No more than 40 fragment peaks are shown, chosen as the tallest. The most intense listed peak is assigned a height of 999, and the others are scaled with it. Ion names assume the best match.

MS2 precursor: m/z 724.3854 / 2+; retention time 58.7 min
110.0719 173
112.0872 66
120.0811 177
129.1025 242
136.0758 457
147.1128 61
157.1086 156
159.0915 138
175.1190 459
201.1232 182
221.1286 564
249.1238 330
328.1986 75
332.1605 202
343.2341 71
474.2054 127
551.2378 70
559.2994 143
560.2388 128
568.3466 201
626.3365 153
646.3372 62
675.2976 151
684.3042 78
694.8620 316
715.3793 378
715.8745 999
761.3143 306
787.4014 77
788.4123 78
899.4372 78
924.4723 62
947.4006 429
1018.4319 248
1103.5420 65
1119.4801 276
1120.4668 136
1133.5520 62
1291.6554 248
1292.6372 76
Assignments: immonium R-NH3 at 112.0872, immonium Y at 136.0758, y1-H2O at 157.1086, immonium W at 159.0915, y1 at 175.1190, y3-NH3 at 328.1986, y10^2 at 646.3372, prec-H2O^2 at 715.3793, prec-NH3^2 at 715.8745, b8 at 1103.5420, y10 at 1291.6554
Best match: RPWC(cam)YVQIGLR
Est. probability: 90%
Modified residues: carbamidomethylation on C4 | Molecular formula: C66H102N20O15S | Monoisotopic mass: 1446.7554 Da | Precursor mass error: +0.6 ppm | Matched intensity: 37% | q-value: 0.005 | Protein: Urokinase-type plasminogen activator (Plau, P06869) | Location: 131-141 | Protein's organism: Mus musculus | Precursor neutral mass: 1446.756 Da | Residues the ladder does not order: P2-I8, G9-L10

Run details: This one is from Mus musculus. Recorded for this sample: material: macrophages; treatment: vehicle (PBS); extract: K-ε-GG ubiquitin remnant peptide enrichment. Protease used: trypsin. Data were collected with HCD fragmentation on Q Exactive.